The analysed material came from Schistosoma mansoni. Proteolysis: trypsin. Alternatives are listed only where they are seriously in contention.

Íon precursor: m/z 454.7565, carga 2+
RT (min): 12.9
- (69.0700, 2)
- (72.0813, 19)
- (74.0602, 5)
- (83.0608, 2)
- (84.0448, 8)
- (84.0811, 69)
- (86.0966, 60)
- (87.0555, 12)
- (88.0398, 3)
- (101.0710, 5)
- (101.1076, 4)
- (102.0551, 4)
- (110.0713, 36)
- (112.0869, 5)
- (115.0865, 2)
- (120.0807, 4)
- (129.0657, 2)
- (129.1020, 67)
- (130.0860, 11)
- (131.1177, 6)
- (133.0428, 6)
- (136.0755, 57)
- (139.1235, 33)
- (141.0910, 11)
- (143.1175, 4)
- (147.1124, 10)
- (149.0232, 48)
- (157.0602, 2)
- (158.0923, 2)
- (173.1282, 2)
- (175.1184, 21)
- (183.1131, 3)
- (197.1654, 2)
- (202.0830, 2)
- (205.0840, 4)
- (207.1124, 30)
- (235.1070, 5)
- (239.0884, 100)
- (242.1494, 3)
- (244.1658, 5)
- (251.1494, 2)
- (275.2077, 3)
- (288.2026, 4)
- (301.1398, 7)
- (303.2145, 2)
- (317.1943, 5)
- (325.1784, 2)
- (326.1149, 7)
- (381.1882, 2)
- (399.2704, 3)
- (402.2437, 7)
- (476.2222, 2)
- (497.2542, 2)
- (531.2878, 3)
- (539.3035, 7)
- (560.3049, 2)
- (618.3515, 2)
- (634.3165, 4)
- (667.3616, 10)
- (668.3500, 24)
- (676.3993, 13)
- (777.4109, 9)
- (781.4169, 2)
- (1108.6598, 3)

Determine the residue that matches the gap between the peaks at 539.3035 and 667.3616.
The difference is 128.0581, which corresponds to glutamine (Q), residue mass 128.0586.

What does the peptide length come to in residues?
7 residues long.

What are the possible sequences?
1) IQQHNLR - 95%

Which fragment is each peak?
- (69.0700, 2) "?"
- (72.0813, 19) "?"
- (74.0602, 5) "?"
- (83.0608, 2) "?"
- (84.0448, 8) "Imm-Q-NH3"
- (84.0811, 69) "?"
- (86.0966, 60) "Imm-L/I"
- (87.0555, 12) "Imm-N"
- (88.0398, 3) "?"
- (101.0710, 5) "Imm-Q"
- (101.1076, 4) "?"
- (102.0551, 4) "?"
- (110.0713, 36) "Imm-H"
- (112.0869, 5) "Imm-R-NH3"
- (115.0865, 2) "?"
- (120.0807, 4) "?"
- (129.0657, 2) "?"
- (129.1020, 67) "?"
- (130.0860, 11) "?"
- (131.1177, 6) "?"
- (133.0428, 6) "?"
- (136.0755, 57) "?"
- (139.1235, 33) "?"
- (141.0910, 11) "?"
- (143.1175, 4) "?"
- (147.1124, 10) "?"
- (149.0232, 48) "?"
- (157.0602, 2) "?"
- (158.0923, 2) "y1-NH3"
- (173.1282, 2) "?"
- (175.1184, 21) "y1"
- (183.1131, 3) "?"
- (197.1654, 2) "?"
- (202.0830, 2) "?"
- (205.0840, 4) "?"
- (207.1124, 30) "?"
- (235.1070, 5) "?"
- (239.0884, 100) "?"
- (242.1494, 3) "b2"
- (244.1658, 5) "?"
- (251.1494, 2) "?"
- (275.2077, 3) "?"
- (288.2026, 4) "y2"
- (301.1398, 7) "?"
- (303.2145, 2) "?"
- (317.1943, 5) "?"
- (325.1784, 2) "?"
- (326.1149, 7) "?"
- (381.1882, 2) "?"
- (399.2704, 3) "?"
- (402.2437, 7) "y3"
- (476.2222, 2) "?"
- (497.2542, 2) "?"
- (531.2878, 3) "?"
- (539.3035, 7) "y4"
- (560.3049, 2) "?"
- (618.3515, 2) "?"
- (634.3165, 4) "?"
- (667.3616, 10) "y5"
- (668.3500, 24) "?"
- (676.3993, 13) "?"
- (777.4109, 9) "?"
- (781.4169, 2) "?"
- (1108.6598, 3) "?"